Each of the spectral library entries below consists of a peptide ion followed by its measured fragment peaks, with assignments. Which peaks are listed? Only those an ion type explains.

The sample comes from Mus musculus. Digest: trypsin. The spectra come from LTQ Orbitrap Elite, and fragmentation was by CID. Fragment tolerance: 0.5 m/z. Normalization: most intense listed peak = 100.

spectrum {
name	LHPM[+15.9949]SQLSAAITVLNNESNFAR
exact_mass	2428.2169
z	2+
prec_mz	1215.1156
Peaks
393.27: 100 <y3>
495.46: 27 <b4>
594.49: 7 <y5>
823.69: 24 <b7>
1034.77: 10 <b10-H2O>
1064.70: 48 <y9>
1065.70: 9 <y9+i>
1163.97: 29 <y10>
1246.95: 18 <y11-H2O>
1264.84: 15 <y11>
1366.09: 21 <b13>
1449.10: 19 <y13>
1450.13: 21 <y13+i>
1479.22: 20 <b14>
1606.98: 12 <y15>
1720.11: 30 <y16>
1721.00: 10 <y16+i>
}
Estimated confidence: 99%

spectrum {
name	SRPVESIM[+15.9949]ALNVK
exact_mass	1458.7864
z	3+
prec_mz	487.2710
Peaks
221.07: 15 <b4²⁺>
329.15: 4 <b6²⁺>
385.38: 8 <b7²⁺>
473.43: 16 <y4>
544.25: 16 <y5>
656.48: 7 <b6>
657.50: 20 <b12²⁺>
691.54: 100 <y6>
}
Estimated confidence: 98%